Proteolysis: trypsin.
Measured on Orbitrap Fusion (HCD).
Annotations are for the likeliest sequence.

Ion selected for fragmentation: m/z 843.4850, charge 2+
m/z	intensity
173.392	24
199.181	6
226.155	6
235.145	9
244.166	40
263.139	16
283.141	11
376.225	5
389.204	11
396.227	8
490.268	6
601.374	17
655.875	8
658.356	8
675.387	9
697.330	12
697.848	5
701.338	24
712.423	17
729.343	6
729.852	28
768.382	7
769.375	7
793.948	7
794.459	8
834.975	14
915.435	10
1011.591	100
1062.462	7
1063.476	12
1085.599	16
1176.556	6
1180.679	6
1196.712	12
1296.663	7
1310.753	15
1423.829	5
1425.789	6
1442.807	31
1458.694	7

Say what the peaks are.
244.166 [y2] | 601.374 [y5] | 1011.591 [y9] | 1196.712 [y11] | 1310.753 [y12] | 655.875 [y12++] | 1423.829 [y13] | 712.423 [y13++] | 793.948 [y14++] | 263.139 [b2] | 376.225 [b3] | 490.268 [b4] | 675.387 [b6] | 1085.599 [b10] | 1442.807 [b13] | 226.155 [y2-H2O] | 658.356 [b6-NH3] | 1425.789 [b13-NH3] | 235.145 [a2] | 834.975 [parent-NH3++]

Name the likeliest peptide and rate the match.
1) VYINGKPIAEPFLPK (prob. 0.99)

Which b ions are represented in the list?
b2, b3, b4, b6, b10 and b13.

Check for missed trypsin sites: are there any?
None were missed.

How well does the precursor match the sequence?
theoretical_mz=843.4849; error=+0.1 ppm.

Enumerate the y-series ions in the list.
y2, y5, y9, y11, y12, y13 and y14.